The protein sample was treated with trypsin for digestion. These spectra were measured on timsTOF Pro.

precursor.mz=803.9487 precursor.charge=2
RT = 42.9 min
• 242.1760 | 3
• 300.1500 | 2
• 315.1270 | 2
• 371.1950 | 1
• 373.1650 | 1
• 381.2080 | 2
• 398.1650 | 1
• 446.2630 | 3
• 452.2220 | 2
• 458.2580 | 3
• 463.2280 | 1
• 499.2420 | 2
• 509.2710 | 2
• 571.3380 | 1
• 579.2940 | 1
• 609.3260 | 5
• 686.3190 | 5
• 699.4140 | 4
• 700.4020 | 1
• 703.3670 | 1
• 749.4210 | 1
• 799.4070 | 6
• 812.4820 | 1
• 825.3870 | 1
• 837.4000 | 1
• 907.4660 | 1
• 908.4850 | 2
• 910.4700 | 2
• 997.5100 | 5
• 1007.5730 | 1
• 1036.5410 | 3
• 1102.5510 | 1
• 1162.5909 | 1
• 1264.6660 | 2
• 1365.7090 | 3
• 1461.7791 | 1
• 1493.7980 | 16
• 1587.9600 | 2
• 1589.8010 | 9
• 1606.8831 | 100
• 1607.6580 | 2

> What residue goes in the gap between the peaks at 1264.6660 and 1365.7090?
Between the peaks lies a gap of 101.0430, matching threonine (T), for which the residue mass is 101.0477.

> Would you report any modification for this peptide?
No modification to report.

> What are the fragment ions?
[(446.2630, "y4"), (458.2580, "b4"), (571.3380, "b5"), (609.3260, "y5"), (699.4140, "b6"), (812.4820, "b7"), (908.4850, "y7"), (1036.5410, "y8"), (1264.6660, "y10"), (1365.7090, "y11"), (1493.7980, "y12"), (1606.8831, "parent")]

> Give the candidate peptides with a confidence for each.
IKTDLQLWYLADK - 99%